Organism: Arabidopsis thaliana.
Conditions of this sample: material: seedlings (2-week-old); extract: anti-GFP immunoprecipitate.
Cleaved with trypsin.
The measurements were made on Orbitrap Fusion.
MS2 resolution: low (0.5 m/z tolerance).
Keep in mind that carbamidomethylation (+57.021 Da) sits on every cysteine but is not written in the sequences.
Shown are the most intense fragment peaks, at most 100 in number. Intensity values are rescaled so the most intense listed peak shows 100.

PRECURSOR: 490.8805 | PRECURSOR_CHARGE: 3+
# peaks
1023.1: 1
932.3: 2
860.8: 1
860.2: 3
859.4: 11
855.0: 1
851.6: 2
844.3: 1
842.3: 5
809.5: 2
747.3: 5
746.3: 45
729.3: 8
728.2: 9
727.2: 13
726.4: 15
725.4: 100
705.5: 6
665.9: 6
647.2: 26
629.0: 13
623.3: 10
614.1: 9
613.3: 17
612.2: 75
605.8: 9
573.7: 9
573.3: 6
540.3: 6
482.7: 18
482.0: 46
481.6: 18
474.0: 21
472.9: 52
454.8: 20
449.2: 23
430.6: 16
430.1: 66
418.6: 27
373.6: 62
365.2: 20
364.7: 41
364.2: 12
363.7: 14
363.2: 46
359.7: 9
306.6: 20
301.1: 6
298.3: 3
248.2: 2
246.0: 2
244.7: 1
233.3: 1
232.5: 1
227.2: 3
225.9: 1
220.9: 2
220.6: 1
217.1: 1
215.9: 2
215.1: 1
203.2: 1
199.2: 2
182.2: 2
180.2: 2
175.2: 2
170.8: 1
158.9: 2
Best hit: QDDSNSVLYCNR
ID confidence: near certain
Modifications: only the fixed ones
Molecular formula: C58H91N19O24S
Bonds covered: 5 of 11
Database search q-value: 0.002
Source protein: Inactive TPR repeat-containing thioredoxin TTL3 (TTL3, Q9SIN1)
Residues: 487-498
Taxon: Arabidopsis thaliana
Fragment matches: 175.2 y1 | 227.2 b2-NH3 | 306.6 y4²⁺ | 363.2 y5²⁺ | 364.7 b7-H2O²⁺ | 373.6 b7²⁺ | 430.1 b8²⁺ | 449.2 y3 | 612.2 y4 | 613.3 y4 iso1 | 647.2 b6 | 725.4 y5 | 726.4 y5 iso1 | 746.3 b7 | 747.3 b7 iso1 | 842.3 b8-NH3 | 859.4 b8